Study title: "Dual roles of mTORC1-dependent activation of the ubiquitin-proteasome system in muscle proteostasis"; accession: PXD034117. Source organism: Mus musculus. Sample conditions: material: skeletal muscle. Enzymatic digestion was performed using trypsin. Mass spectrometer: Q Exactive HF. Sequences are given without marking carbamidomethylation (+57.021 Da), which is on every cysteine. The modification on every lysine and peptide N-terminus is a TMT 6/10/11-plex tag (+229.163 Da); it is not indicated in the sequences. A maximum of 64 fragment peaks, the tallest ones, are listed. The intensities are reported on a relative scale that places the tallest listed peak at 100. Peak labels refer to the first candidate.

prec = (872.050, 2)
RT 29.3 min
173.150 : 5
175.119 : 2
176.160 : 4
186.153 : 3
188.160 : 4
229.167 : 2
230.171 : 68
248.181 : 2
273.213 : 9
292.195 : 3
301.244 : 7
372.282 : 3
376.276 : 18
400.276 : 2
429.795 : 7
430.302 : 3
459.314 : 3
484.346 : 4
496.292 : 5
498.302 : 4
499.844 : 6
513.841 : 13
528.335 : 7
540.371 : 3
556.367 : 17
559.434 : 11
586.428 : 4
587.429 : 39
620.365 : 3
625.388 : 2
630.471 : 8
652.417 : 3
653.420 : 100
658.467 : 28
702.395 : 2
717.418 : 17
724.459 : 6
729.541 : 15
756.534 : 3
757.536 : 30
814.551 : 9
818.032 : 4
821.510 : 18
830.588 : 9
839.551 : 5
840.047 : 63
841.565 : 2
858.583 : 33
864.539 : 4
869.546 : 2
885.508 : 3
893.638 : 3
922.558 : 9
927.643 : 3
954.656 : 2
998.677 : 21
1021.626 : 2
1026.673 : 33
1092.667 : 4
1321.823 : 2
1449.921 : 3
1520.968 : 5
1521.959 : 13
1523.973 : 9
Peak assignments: {"376.276": "y1 +K", "620.365": "y3 +PM[Oxidation]", "717.418": "y4 +P", "885.508": "y6 +PA", "587.429": "b1 +K", "658.467": "b2 +A", "757.536": "b3 +V", "858.583": "b4 +T", "1026.673": "b6 +PA", "513.841": "b6++", "459.314": "y2-CH4SO", "556.367": "y3-CH4SO", "653.420": "y4-CH4SO", "724.459": "y5-CH4SO", "821.510": "y6-CH4SO", "922.558": "y7-CH4SO", "1021.626": "y8-CH4SO", "1092.667": "y9-CH4SO", "559.434": "a1", "630.471": "a2", "729.541": "a3", "830.588": "a4", "998.677": "a6", "840.047": "parent-CH4SO++", "230.171": "whole tag"}
Rank 1: KAVTPAPPM[Oxidation]K (almost certain, 99%)
PTMs: oxidation on M9
Theoretical neutral mass: 1742.0733 Da
Intensity explained: 77%
Bonds covered: 7 of 9
Protein: NADH dehydrogenase [ubiquinone] 1 alpha subcomplex subunit 7 (Ndufa7, Q9Z1P6)
Position in protein: 93-102
Measured neutral mass: 1742.085 Da